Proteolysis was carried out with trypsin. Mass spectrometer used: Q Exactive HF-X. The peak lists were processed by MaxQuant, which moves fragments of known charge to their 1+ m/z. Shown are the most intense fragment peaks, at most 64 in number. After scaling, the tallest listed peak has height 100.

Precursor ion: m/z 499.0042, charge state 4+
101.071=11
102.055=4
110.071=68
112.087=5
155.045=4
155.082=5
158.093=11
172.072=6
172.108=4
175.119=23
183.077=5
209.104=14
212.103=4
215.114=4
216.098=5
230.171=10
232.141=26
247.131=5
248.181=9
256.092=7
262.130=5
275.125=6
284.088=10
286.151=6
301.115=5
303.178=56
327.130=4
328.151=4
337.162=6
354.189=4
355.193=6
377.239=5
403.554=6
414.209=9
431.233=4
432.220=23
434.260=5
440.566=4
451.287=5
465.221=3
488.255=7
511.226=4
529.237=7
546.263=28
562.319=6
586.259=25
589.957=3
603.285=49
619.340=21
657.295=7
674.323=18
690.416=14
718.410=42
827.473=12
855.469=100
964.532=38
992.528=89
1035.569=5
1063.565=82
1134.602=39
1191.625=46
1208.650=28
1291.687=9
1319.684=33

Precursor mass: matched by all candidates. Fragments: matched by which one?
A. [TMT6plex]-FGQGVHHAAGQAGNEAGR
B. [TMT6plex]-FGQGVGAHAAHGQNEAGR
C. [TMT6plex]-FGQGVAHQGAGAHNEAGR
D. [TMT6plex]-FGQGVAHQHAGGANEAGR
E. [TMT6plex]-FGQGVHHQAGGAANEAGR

Option A, [TMT6plex]-FGQGVHHAAGQAGNEAGR. Matched b and y fragment ions: 20 for A, 13 for B, 10 for C, 14 for D and 13 for E.

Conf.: near certain, 99%
Explained peaks:
101.071	imm Q
102.055	imm E
110.071	imm H
112.087	imm R-NH3
158.093	y1-NH3
172.072	int GN
175.119	y1
209.104	int HA
215.114	y2-NH3
230.171	cleaved tag
232.141	y2
247.131	int HH-CO
275.125	int HH
286.151	y3-NH3
301.115	int GNE
303.178	y3
337.162	int HAAG
355.193	b8³⁺
377.239	b1
414.209	y4-H2O
432.220	y4
434.260	b2
440.566	b11³⁺
488.255	b7-NH3²⁺
529.237	y5-NH3
546.263	y5
562.319	b3
586.259	y6-NH3
603.285	y6
619.340	b4
657.295	y7-NH3
674.323	y7
690.416	a5
718.410	b5
827.473	a6
855.469	b6
964.532	a7
992.528	b7
1035.569	a8
1063.565	b8
1134.602	b9
1191.625	b10
1291.687	a11
1319.684	b11